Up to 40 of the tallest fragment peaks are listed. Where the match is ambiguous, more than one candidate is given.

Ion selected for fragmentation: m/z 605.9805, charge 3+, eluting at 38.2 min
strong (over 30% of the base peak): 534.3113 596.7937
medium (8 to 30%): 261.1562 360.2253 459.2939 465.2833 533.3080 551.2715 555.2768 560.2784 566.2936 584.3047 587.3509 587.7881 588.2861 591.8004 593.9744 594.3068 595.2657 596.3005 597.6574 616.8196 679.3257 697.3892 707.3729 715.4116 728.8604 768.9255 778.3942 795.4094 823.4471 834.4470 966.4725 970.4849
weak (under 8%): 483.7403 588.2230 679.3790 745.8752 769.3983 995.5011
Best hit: ENINLLTDGMQQVVNK
Confidence: 99%
PTMs: none
Theoretical neutral mass: 1814.9196 Da
Bond coverage: 8 of 15
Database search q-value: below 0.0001
Annotation: 261.1562 is y2 | 360.2253 is y3 | 459.2939 is y4 | 551.2715 is y10-H2O^2 | 560.2784 is y10^2 | 566.2936 is b5-H2O | 584.3047 is b5 | 587.3509 is y5 | 616.8196 is y11^2 | 679.3790 is b6-H2O | 697.3892 is b6 | 715.4116 is y6 | 970.4849 is b9

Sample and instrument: Sample: Staphylococcus aureus. Sample conditions: strain: USA300 JE2; material: cells; medium: tryptic soy agar with 100 mM MgCl2; time: 24 h growth; extract: streptavidin enrichment of probe-labelled proteins. The digestion used trypsin. Fragmentation was carried out by CID, with LTQ Orbitrap as the instrument.